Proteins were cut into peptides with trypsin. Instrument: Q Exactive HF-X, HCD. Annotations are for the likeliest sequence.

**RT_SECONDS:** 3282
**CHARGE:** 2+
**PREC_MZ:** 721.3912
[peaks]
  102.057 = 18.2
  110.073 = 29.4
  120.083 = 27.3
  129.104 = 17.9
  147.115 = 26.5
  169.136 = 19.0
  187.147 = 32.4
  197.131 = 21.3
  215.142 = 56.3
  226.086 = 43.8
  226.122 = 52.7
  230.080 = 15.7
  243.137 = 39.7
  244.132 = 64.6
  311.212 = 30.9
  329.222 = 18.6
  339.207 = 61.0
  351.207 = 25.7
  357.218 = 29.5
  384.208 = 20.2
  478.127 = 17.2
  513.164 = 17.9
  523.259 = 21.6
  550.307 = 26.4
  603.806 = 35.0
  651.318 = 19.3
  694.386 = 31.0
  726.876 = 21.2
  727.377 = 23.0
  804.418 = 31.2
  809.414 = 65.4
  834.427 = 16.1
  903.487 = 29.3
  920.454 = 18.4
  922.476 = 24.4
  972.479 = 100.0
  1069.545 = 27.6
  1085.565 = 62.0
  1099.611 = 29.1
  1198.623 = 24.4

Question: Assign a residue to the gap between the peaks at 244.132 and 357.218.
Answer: Gap 113.086: leucine or isoleucine (L/I), residue mass 113.084.

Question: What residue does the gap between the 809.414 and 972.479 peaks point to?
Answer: Observed difference: 163.065. Matching residue: tyrosine (Y). Residue mass: 163.063.

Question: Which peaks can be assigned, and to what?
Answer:
mz,ion
147.115,y1+ +K
694.386,y6+
809.414,y7+ +N[Deamidated]
972.479,y8+ +Y
1085.565,y9+ +L
244.132,b3+ +AAT
357.218,b4+ +I
129.104,y1-H2O+
226.122,b3-H2O+
339.207,b4-H2O+
329.222,a4+
187.147,int TI-CO
197.131,int TI-H2O
215.142,int TI
120.083,immonium F

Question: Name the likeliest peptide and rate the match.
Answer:
- AATILYN[Deamidated]AFDTIK: 99%